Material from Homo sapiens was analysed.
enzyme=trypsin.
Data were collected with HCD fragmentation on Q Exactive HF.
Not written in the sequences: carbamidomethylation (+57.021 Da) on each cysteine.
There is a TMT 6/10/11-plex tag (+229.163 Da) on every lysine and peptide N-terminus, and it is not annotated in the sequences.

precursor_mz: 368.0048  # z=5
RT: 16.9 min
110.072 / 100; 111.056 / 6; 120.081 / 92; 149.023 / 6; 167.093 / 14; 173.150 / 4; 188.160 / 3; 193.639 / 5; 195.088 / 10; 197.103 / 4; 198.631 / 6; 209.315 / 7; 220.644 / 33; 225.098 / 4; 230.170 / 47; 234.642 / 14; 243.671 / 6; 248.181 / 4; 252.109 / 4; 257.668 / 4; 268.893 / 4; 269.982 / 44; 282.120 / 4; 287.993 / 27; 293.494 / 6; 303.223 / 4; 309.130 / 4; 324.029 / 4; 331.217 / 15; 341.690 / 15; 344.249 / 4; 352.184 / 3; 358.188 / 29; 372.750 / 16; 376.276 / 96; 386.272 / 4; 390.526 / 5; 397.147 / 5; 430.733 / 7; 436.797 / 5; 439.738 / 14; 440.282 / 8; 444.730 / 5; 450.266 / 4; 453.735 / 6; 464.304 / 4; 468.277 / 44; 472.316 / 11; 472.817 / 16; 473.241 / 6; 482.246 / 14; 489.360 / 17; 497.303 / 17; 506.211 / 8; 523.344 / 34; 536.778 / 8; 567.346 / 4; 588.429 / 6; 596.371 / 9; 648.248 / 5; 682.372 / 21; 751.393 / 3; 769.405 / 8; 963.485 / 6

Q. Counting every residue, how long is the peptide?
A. 12 residues in total.

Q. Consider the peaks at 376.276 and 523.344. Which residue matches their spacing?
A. A difference of 147.068 is observed; it matches phenylalanine (F), residue mass 147.068.

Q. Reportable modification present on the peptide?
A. No modifications to list.

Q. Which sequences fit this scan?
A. THVDSHGHNVFK
Chance of being right: 99%

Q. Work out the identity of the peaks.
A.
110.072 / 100 Imm-H; 111.056 / 6 ?; 120.081 / 92 Imm-F; 149.023 / 6 ?; 167.093 / 14 int(HG-CO); 173.150 / 4 ?; 188.160 / 3 ?; 193.639 / 5 ?; 195.088 / 10 int(HG); 197.103 / 4 int(SH-CO); 198.631 / 6 ?; 209.315 / 7 ?; 220.644 / 33 ?; 225.098 / 4 int(SH); 230.170 / 47 cleaved tag; 234.642 / 14 b2++; 243.671 / 6 ?; 248.181 / 4 ?; 252.109 / 4 int(HN); 257.668 / 4 ?; 268.893 / 4 ?; 269.982 / 44 ?; 282.120 / 4 int(SHG); 287.993 / 27 ?; 293.494 / 6 ?; 303.223 / 4 a1; 309.130 / 4 int(GHN); 324.029 / 4 ?; 331.217 / 15 b1; 341.690 / 15 b4++; 344.249 / 4 ?; 352.184 / 3 ?; 358.188 / 29 ?; 372.750 / 16 ?; 376.276 / 96 y1; 386.272 / 4 ?; 390.526 / 5 ?; 397.147 / 5 int(DSHG); 430.733 / 7 ?; 436.797 / 5 ?; 439.738 / 14 ?; 440.282 / 8 a2; 444.730 / 5 b6-H2O++; 450.266 / 4 b2-H2O; 453.735 / 6 b6++; 464.304 / 4 ?; 468.277 / 44 b2; 472.316 / 11 ?; 472.817 / 16 ?; 473.241 / 6 b7-H2O++; 482.246 / 14 b7++; 489.360 / 17 ?; 497.303 / 17 ?; 506.211 / 8 ?; 523.344 / 34 y2; 536.778 / 8 ?; 567.346 / 4 b3; 588.429 / 6 ?; 596.371 / 9 ?; 648.248 / 5 ?; 682.372 / 21 b4; 751.393 / 3 b5-H2O; 769.405 / 8 b5; 963.485 / 6 b7

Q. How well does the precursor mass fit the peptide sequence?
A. By calculation the m/z is 368.0042, which means an error of +1.7 ppm.

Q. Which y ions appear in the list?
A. y1 and y2.